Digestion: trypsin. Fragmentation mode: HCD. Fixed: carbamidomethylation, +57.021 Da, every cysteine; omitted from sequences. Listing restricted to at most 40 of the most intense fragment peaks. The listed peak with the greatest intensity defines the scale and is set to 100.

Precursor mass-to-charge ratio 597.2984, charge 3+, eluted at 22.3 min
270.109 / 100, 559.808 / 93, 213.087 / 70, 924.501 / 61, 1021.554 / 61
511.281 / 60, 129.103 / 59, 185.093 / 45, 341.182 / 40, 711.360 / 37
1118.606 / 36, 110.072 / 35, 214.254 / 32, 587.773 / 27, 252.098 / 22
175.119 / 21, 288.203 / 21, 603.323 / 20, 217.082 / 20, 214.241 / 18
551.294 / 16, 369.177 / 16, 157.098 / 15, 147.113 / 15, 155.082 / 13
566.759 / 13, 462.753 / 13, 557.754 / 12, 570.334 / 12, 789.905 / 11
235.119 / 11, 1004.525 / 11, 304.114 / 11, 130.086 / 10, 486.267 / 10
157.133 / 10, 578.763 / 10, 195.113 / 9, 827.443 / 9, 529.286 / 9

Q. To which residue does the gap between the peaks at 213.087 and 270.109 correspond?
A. Observed 57.022, residue mass 57.021, matched to glycine (G).

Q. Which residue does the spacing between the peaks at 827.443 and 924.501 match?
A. Difference 97.058, in line with proline (P) (residue mass 97.053).

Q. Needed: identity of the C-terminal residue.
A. That is lysine (K).

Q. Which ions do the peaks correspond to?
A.
147.113  y1 +K
195.113  y3++ +NQ
486.267  y4 +P
827.443  y7 +GRQ
924.501  y8 +P
462.753  y8++
1021.554  y9 +P
511.281  y9++
1118.606  y10 +P
559.808  y10++
603.323  y11++ +S
711.360  y13++ +SE
213.087  b2 +DP
270.109  b3 +G
369.177  b4 +V
129.103  y1-H2O
130.086  y1-NH3
1004.525  y9-NH3
551.294  y10-NH3++
252.098  b3-H2O
185.093  a2
341.182  a4
155.082  int(PG)
157.098  int(GV)
217.082  int(SE)
304.114  int(SES)

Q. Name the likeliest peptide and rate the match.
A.
* DPGVSESPPPGRQPNQK [confident]

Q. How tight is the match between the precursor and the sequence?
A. -1.2 ppm, based on a calculated m/z of 597.2991.